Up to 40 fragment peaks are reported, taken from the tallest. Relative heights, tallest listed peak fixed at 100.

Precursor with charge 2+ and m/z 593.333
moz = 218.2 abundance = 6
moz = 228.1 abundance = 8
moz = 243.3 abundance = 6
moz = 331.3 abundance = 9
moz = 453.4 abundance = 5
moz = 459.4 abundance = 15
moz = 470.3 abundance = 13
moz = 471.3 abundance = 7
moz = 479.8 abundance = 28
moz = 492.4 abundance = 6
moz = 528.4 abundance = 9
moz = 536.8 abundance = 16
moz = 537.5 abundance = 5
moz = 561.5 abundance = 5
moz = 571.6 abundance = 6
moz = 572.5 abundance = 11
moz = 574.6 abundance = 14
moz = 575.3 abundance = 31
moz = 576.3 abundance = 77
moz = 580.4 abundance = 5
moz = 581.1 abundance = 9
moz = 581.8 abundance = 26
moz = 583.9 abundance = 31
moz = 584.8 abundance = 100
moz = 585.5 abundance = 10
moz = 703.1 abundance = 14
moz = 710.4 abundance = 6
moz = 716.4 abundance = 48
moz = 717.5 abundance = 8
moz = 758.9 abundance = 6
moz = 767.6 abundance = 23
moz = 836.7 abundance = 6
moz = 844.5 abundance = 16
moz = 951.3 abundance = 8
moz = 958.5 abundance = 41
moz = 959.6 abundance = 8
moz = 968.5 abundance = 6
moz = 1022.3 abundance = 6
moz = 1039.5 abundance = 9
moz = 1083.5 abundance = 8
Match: INNQGSIQLAK (very high, 99%)
PTMs: none
Matched intensity: 42%
Backbone bonds with an ion: 9 of 10
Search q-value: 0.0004
Measured neutral mass: 1184.651 Da
Order not shown by the fragments: G5-S6
Ion assignments: y2 218.2, y3 331.3, y4 459.4, y5 572.5, y7 716.4, y8 844.5, y9 958.5, y9++ 479.8, y10++ 536.8, b2 228.1, b4 470.3, b9 968.5, b10 1039.5, b4-NH3 453.4, b7-NH3 710.4, precursor-H2O++ 583.9, y7 iso1 717.5, y9 iso1 959.6

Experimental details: Species in the dataset: Bathymodiolus thermophilus and Bathymodiolus azoricus. Conditions of this sample: material: gill tissue. Protein cleavage by trypsin. Fragment m/z values are accurate only to about 0.5.